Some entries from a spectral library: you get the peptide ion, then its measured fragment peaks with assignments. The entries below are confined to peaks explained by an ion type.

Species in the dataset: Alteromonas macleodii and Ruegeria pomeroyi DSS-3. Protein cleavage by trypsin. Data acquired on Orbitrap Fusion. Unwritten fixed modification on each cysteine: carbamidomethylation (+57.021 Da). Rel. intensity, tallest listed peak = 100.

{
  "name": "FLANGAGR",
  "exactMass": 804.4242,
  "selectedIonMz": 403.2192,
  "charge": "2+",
  "peak_mz": [658.364,545.279,528.251,503.256,474.241,457.215,360.199,303.179,286.149,261.159,243.108,233.165,232.140,185.129,175.119,158.092,157.133],
  "I": [16.5,100.0,8.2,7.6,27.5,5.9,14.2,6.0,4.8,18.6,4.6,62.6,4.7,10.0,29.2,8.7,20.3],
  "ann": ["y7","y6","y6-NH3","b5","y5","y5-NH3","y4","y3","y3-NH3","b2","internal-ANG","a2","y2","internal-LA","y1","y1-NH3","internal-LA-CO"]
}
Conf.: confident, 99%

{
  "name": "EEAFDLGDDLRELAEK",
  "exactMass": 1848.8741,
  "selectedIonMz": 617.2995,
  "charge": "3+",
  "peak_mz": [1145.581,796.402,761.390,760.883,687.348,629.836,573.292,487.273,429.757,347.193,334.139,312.119,276.156,263.105,259.092,258.145,241.082,231.098,229.118,219.113,201.123,191.117,185.128,171.112],
  "I": [27.2,41.7,38.6,32.0,100.0,71.3,66.2,11.6,18.4,15.1,38.3,38.2,13.4,11.6,37.5,11.1,39.6,38.3,13.7,12.6,70.5,30.5,12.8,13.2],
  "ann": ["y10","y14++","y13++ isotope","y13++","y12++","y11++","y10++","y8++","y7++","y3","internal-AFD","b3-H2O","y2","internal-FD","b2","y2-H2O","b2-H2O","a2","internal-DL","internal-AF","internal-DL-CO","internal-AF-CO","internal-LA","internal-LG"]
}
Conf.: confident, 99%

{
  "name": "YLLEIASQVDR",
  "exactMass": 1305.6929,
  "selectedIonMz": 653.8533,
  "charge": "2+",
  "peak_mz": [1030.550,917.467,788.424,675.340,604.304,519.281,517.274,390.241,372.187,356.218,277.154,273.118,249.159,243.133,227.175,215.139,199.180,175.119],
  "I": [34.6,33.8,41.9,51.4,27.0,8.3,6.3,10.1,6.2,11.6,69.5,10.5,100.0,30.3,9.1,22.1,11.2,51.6],
  "ann": ["y9","y8","y7","y6","y5","b4","y4","b3","y3-NH3","internal-LLE","b2","y2-NH3","a2","internal-LE","internal-LL","internal-LE-CO","internal-LL-CO","y1"]
}
Conf.: confident, 99%